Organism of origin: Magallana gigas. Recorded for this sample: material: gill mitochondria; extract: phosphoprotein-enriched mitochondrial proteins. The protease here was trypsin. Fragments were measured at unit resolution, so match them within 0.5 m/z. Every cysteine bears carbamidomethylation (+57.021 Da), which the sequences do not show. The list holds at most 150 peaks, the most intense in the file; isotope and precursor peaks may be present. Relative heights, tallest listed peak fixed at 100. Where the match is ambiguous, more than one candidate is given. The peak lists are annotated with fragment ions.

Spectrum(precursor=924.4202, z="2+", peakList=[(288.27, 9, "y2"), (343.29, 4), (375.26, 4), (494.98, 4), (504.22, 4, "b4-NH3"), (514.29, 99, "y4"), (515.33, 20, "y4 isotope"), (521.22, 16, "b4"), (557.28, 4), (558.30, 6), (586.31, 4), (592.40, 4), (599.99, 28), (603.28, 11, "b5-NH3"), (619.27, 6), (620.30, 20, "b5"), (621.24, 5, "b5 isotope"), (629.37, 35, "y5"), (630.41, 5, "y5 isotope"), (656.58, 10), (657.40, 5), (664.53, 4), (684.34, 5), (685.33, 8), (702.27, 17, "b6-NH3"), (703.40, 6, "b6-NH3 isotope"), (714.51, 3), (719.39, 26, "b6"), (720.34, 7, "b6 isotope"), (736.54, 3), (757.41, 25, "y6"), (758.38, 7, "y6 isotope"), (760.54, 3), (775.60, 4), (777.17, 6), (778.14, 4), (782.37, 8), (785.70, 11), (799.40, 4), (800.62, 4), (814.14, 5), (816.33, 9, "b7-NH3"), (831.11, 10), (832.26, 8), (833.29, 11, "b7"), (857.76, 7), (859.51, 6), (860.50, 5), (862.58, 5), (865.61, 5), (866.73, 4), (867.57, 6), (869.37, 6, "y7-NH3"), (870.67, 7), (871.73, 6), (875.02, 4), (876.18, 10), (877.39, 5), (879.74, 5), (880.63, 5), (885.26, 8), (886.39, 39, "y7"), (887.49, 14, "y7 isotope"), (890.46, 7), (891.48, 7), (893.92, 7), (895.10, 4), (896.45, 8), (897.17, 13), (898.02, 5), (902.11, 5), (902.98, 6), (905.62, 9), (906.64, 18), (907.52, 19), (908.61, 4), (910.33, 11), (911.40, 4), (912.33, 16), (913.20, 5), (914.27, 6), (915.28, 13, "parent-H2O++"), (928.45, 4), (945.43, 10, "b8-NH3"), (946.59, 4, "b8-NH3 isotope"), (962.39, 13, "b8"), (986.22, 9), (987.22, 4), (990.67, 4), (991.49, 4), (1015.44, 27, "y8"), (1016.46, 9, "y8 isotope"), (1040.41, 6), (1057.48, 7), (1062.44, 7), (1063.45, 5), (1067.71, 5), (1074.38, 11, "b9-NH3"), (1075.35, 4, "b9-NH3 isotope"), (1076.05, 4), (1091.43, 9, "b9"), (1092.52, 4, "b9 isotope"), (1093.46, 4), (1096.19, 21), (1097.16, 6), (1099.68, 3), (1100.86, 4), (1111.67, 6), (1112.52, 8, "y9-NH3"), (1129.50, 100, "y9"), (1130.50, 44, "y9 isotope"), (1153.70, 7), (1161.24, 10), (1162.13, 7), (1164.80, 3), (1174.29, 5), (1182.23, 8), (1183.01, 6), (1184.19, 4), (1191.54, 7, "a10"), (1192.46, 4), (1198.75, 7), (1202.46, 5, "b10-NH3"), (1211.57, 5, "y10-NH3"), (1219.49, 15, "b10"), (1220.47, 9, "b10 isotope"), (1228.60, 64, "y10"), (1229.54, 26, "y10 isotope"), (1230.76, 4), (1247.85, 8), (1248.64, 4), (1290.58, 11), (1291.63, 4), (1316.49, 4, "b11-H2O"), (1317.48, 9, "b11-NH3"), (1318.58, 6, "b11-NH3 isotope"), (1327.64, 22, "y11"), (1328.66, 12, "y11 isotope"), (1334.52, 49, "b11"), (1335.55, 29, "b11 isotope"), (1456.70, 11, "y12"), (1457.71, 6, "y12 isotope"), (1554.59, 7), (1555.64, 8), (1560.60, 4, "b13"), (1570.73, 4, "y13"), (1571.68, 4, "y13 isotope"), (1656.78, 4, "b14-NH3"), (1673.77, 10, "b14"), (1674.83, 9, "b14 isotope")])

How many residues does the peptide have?
It contains 15 residues.

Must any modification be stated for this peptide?
The answer is no.

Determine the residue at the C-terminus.
That is arginine (R).

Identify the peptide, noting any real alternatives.
NYNEVVNEEQDPEIR
Assignment confidence: firm, 99%

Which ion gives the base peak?
For m/z 1129.50, the assignment is y9: the last 9 residues (NEEQDPEIR), charge 1+.

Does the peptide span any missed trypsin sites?
None present.

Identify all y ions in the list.
y2, y4, y5, y6, y7, y8, y9, y10, y11, y12 and y13.

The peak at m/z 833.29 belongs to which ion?
m/z 833.29: b7, the first 7 residues (NYNEVVN), charge 1+.